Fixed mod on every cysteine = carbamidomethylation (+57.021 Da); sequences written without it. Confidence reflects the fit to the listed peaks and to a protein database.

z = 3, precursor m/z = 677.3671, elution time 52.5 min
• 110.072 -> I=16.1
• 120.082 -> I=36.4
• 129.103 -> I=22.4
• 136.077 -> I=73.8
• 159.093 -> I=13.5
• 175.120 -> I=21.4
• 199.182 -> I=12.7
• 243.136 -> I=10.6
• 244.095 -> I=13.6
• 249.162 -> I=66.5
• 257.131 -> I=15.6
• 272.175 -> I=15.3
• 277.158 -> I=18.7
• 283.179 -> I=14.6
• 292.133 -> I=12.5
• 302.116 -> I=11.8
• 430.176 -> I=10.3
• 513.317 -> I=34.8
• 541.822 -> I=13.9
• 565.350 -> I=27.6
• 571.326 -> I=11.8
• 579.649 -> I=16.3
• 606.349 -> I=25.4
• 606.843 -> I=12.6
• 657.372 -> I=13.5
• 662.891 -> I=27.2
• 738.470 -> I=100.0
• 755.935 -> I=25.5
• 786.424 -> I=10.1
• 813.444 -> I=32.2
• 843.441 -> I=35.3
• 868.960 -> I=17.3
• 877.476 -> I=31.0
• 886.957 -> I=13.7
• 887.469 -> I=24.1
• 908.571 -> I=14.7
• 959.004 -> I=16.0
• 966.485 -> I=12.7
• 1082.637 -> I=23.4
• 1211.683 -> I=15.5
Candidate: IYQDWLESSGIPKPLQR 0.99
Theoretical neutral mass: 2029.0633 Da | Matched intensity: 67% | Cleavages seen: 11 of 16 | Protein match: Aminopeptidase O (AOPEP, Q8N6M6) | Position in protein: 647-663 | Order not shown by the fragments: G10-I11, P12-K13, P14-Q16
Peak assignments: 175.120 y_1; 513.317 y_4; 738.470 y_6; 908.571 y_8; 1082.637 y_10; 541.822 y_10++; 1211.683 y_11; 606.349 y_11++; 662.891 y_12++; 755.935 y_13++; 813.444 y_14++; 877.476 y_15++; 959.004 y_16++; 277.158 b_2; 868.960 y_15-NH3++; 249.162 a_2; 243.136 internal-LE; 244.095 internal-QD; 292.133 internal-YQ; 302.116 internal-DW; 430.176 internal-QDW; 136.077 immonium Y; 159.093 immonium W

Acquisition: This one is from Homo sapiens. MS/MS fragmentation: HCD.